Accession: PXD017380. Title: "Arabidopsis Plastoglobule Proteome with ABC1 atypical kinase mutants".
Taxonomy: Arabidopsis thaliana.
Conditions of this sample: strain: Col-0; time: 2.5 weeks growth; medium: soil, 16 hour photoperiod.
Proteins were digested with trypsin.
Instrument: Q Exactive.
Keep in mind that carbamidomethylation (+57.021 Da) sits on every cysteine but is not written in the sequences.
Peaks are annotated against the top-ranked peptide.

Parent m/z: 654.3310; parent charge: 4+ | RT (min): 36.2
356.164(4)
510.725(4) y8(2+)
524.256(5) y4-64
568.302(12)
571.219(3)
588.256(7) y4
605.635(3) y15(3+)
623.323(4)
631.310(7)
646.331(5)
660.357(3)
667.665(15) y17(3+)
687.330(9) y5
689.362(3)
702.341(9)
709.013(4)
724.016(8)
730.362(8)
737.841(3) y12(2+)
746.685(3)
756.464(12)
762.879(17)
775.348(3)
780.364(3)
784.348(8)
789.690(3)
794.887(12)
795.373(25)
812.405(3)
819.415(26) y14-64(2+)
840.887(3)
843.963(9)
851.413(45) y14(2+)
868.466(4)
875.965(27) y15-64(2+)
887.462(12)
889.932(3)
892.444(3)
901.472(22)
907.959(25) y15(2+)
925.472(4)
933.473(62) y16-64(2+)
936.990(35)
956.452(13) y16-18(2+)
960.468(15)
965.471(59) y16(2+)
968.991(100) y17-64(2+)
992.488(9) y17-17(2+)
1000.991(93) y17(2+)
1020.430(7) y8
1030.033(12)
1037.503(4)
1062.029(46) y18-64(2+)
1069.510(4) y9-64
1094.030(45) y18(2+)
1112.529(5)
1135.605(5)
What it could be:
1. VINTWADIINRANLGM(ox)EVM(ox)HER 90%
Theoretical neutral mass: 2613.2792 Da
Share of listed intensity explained: 67%
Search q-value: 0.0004
Protein's organism: Arabidopsis thaliana
Order not fixed by the main ion series: V1-T4, I9-N10, R11-L14, G15-E17, M19-R22